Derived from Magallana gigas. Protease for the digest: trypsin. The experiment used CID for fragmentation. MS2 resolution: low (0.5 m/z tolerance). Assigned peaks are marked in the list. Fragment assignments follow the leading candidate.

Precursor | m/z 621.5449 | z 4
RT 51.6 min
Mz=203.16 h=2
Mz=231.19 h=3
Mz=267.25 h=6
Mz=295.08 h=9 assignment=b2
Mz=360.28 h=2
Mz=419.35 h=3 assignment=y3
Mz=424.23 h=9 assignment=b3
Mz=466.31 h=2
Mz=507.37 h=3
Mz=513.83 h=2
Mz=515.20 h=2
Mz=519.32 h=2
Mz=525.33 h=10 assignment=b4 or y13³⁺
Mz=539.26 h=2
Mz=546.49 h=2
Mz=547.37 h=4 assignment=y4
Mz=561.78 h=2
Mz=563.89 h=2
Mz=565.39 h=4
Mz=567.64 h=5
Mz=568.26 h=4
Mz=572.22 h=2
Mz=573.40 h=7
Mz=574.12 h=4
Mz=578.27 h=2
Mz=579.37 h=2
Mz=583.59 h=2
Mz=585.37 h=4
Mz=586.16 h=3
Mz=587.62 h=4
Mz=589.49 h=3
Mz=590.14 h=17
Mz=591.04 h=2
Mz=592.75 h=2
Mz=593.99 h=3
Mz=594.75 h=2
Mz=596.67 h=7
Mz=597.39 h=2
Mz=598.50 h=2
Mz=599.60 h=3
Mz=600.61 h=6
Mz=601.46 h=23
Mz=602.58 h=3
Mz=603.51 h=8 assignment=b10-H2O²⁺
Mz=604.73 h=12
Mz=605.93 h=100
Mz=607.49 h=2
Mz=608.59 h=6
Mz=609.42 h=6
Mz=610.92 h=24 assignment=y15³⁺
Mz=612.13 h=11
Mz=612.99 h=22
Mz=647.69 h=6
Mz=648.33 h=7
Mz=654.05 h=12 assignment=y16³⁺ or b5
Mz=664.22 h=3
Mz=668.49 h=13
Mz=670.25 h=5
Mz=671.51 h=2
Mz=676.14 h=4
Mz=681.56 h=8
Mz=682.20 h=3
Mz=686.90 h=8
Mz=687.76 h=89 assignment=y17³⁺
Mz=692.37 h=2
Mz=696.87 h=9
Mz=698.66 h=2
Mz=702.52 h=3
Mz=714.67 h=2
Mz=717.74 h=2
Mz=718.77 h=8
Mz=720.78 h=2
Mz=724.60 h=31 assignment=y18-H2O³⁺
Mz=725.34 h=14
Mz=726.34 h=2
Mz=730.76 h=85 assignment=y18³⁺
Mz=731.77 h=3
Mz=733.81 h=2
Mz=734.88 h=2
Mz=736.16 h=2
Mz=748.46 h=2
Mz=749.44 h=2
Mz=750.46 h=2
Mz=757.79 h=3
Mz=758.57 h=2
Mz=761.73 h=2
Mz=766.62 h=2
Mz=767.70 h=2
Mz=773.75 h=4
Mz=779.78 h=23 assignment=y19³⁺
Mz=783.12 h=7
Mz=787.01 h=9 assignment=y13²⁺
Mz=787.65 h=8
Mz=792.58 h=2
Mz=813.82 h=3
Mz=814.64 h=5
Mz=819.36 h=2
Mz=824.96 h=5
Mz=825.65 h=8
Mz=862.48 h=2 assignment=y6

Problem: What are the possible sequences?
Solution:
* M[+15.9949]FETEEKPNTDSPVWEKPFR | 99%

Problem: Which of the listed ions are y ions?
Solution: y3, y4, y6, y13, y15, y17, y18 and y19.

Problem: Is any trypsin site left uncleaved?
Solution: There are none.